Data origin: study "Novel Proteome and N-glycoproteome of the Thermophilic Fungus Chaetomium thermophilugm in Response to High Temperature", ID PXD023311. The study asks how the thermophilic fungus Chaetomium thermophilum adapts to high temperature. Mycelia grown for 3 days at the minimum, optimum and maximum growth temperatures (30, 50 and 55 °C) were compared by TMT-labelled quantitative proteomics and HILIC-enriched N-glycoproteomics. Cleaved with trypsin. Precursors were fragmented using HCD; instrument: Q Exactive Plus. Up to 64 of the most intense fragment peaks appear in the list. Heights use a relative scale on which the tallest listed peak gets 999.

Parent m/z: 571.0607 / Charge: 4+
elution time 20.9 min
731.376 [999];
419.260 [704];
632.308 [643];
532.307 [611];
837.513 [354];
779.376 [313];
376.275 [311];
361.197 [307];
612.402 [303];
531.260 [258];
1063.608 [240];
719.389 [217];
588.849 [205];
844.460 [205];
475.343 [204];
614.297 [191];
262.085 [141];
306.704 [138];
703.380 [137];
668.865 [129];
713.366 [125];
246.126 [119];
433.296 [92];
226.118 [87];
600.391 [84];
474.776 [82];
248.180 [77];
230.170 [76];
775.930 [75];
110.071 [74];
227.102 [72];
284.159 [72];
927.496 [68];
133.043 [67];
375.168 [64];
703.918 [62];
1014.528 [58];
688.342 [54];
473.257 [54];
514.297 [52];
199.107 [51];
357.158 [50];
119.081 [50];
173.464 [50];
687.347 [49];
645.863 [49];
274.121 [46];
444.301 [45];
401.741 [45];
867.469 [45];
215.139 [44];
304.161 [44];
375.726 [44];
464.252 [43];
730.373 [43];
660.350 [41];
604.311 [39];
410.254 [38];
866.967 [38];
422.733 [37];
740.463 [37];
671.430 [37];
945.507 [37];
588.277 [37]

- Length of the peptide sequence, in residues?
  Peptide length = 16 residues.

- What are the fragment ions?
  376.275 y1+ +K[TMT6plex], 475.343 y2+ +V, 612.402 y3+ +H, 306.704 y3++, 740.463 y4+ +Q, 837.513 y5+ +P, 419.260 y5++, 1063.608 y7+ +PE, 532.307 y7++, 588.849 y8++ +L, 668.865 y9++ +C[Carbamidomethyl], 719.389 y10++ +T, 775.930 y11++ +I, 531.260 b3+ +[TMT6plex]-DAD, 632.308 b4+ +T, 731.376 b5+ +V, 844.460 b6+ +I, 945.507 b7+ +T, 474.776 y6-H2O++, 660.350 y9-NH3++, 867.469 y13-NH3++, 614.297 b4-H2O+, 713.366 b5-H2O+, 927.496 b7-H2O+, 604.311 a4+, 703.380 a5+, 199.107 internal-PE-CO, 215.139 internal-IT, 226.118 internal-PQ, 227.102 internal-PE, 246.126 internal-C[Carbamidomethyl]L-CO, 262.085 internal-TC[Carbamidomethyl], 274.121 internal-C[Carbamidomethyl]L, 357.158 internal-ITC[Carbamidomethyl]-H2O, 375.168 internal-ITC[Carbamidomethyl], 688.342 internal-PEPQHV, 110.071 imm(H), 133.043 imm(C(cam)), 230.170 whole tag

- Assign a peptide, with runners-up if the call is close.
  1. [TMT6plex]-DADTVITC[Carbamidomethyl]LPEPQHVK[TMT6plex] - 0.99

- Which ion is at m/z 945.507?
  m/z 945.507 is identified as b7+, representing the first 7 residues (DADTVIT), charge 1+.